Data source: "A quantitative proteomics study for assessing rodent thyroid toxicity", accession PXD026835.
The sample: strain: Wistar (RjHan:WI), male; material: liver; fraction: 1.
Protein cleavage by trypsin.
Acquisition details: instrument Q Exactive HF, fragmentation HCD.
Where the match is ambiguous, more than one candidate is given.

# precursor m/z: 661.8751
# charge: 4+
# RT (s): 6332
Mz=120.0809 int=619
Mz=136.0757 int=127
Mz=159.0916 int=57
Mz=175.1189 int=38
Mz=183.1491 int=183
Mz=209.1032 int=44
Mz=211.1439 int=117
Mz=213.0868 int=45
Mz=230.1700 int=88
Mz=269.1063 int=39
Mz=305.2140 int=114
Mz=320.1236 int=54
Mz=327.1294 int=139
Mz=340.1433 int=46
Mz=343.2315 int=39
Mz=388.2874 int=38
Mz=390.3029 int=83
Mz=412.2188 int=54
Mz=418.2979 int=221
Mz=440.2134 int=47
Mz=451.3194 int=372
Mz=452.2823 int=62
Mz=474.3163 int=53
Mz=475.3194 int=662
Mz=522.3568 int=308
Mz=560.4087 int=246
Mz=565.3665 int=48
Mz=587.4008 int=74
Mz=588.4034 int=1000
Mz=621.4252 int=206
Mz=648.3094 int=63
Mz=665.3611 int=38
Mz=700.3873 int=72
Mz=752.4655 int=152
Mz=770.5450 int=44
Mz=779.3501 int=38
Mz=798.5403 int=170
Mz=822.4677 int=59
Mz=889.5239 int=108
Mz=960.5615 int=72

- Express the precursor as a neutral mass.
  Take the m/z, subtract 1.00728, multiply what remains by 4, and you get 2643.471 Da.

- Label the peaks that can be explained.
  y1 451.32
y2 522.36
y3 621.43
y4 752.47
y5 889.52
y6 960.56
y10^2 700.39
b1 418.30
b2 475.32
b3 588.40
b5 798.54
a1 390.30
a3 560.41
a5 770.55
int(IP-28) 183.15
int(AH) 209.10
int(IP) 211.14
int(PD) 213.09
int(HM) 269.11
int(FGD) 320.12
int(PDN) 327.13
int(AHM) 340.14
int(PDNI) 440.21
int(PDNIAH) 648.31
immonium F 120.08
tag ion 305.21

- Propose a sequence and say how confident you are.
  [+304.2071]-IGIPLFGDQPDNIAHMVAK[+304.2071]
ID confidence: 0.99

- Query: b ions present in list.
  b1, b2, b3 and b5.